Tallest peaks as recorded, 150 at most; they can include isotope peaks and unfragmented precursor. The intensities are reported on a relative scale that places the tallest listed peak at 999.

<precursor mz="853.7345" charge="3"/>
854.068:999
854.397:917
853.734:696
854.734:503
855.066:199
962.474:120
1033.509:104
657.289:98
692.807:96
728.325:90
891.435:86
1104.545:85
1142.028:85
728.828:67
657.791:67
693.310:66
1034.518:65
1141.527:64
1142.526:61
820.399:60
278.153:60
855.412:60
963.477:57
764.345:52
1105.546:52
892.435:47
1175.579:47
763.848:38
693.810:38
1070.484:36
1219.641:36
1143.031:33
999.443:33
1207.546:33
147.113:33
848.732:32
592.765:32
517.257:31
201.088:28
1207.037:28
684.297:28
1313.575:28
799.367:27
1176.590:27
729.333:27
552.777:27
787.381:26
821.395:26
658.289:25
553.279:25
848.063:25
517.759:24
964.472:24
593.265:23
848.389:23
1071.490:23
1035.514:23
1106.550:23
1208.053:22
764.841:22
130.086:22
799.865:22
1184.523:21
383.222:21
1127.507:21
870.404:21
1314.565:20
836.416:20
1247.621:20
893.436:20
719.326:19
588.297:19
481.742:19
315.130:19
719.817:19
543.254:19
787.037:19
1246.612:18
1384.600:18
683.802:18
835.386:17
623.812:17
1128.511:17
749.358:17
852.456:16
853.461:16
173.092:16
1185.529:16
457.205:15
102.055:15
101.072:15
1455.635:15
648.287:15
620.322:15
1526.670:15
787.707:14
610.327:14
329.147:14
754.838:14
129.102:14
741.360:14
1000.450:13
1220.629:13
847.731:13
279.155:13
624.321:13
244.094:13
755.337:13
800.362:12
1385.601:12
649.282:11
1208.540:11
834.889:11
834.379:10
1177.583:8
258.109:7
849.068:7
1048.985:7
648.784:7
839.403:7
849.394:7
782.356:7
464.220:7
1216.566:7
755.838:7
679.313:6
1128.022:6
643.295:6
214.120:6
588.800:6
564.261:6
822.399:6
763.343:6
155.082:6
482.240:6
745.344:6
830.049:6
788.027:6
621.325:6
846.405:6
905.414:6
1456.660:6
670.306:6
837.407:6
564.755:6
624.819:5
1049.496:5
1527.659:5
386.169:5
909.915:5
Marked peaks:
101.072  immonium Q
102.055  immonium E
129.102  y(1)-H2O
130.086  y(1)-NH3
147.113  y(1)
173.092  a(2)
201.088  b(2)
214.120  int(AAA)
244.094  int(GGE)
258.109  int(EQ)
278.153  y(2)
279.155  y(2) 13C
315.130  int(EAGG)
329.147  b(3)
386.169  int(EQQ)
457.205  b(4)
464.220  y(4)
481.742  y(9)++
482.240  y(9)++ 13C
517.257  y(10)++
517.759  y(10)++ 13C
543.254  int(QREE)
552.777  y(11)++
553.279  y(11)++ 13C
564.261  b(10)++
588.297  y(12)++
588.800  y(12)++ 13C
592.765  b(11)++
593.265  b(11)++ 13C
620.322  y(5)
621.325  y(5) 13C
623.812  y(13)++
648.287  b(12)-H2O++
648.784  b(12)-H2O++ 13C
657.289  b(12)++
657.791  b(12)++ 13C
658.289  b(12)++ 13C2
683.802  b(13)-H2O++
684.297  b(13)-NH3++
692.807  b(13)++
693.310  b(13)++ 13C
693.810  b(13)++ 13C2
719.326  b(14)-H2O++
719.817  b(14)-NH3++
728.325  b(14)++
728.828  b(14)++ 13C
729.333  b(14)++ 13C2
741.360  b(6)
745.344  y(16)++
749.358  y(6)
754.838  b(15)-H2O++
755.337  b(15)-H2O++ 13C
755.838  b(15)-H2O++ 13C2
763.848  b(15)++
764.345  b(15)++ 13C
764.841  b(15)++ 13C2
787.037  y(23)+++
799.367  b(16)++
799.865  b(16)++ 13C
800.362  b(16)++ 13C2
820.399  y(7)
821.395  y(7) 13C
822.399  y(7) 13C2
830.049  y(24)+++
847.731  prec-H2O+++
848.063  prec-NH3+++
853.734  prec+++
854.068  prec+++ 13C
854.397  prec+++ 13C2
854.734  prec+++ 13C3
870.404  b(7)
891.435  y(8)
892.435  y(8) 13C
893.436  y(8) 13C2
909.915  y(19)++
962.474  y(9)
963.477  y(9) 13C
964.472  y(9) 13C2
999.443  b(8)
1000.450  b(8) 13C
1033.509  y(10)
1034.518  y(10) 13C
1035.514  y(10) 13C2
1070.484  b(9)
1071.490  b(9) 13C
1104.545  y(11)
1105.546  y(11) 13C
1106.550  y(11) 13C2
1127.507  b(10)
1128.511  b(10) 13C
1141.527  b(23)++
1142.028  b(23)++ 13C
1142.526  b(23)++ 13C2
1143.031  b(23)++ 13C3
1175.579  y(12)
1176.590  y(12) 13C
1184.523  b(11)
1185.529  b(11) 13C
1207.037  b(24)++
1207.546  b(24)++ 13C
1208.053  b(24)++ 13C2
1246.612  y(13)
1247.621  y(13) 13C
1313.575  b(12)
1384.600  b(13)
1385.601  b(13) 13C
1455.635  b(14)
1526.670  b(15)
Candidate sequences:
1) AEQQQREEAGGEAAAAAAAERGEMK (confidence 99%)
PTMs: none | Calculated monoisotopic mass: 2558.1779 Da | Intensity explained: 90% | Source protein: AT-rich interactive domain-containing protein 1A (ARID1A, O14497) | Position in protein: 27-51 | Observed mass: 2558.182 Da | Residues the ladder does not order: Q5-R6, G22-E23

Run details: Sample organism: Homo sapiens. Recorded for this sample: extract: whole proteome; method: triplex SILAC (light/medium/heavy), basic reversed-phase fractionation, Q Exactive; silac mix: light DMSO, medium lenalidomide 1 uM, heavy lenalidomide 10 uM; fraction: 06. The protease used was trypsin. Frag. method: HCD.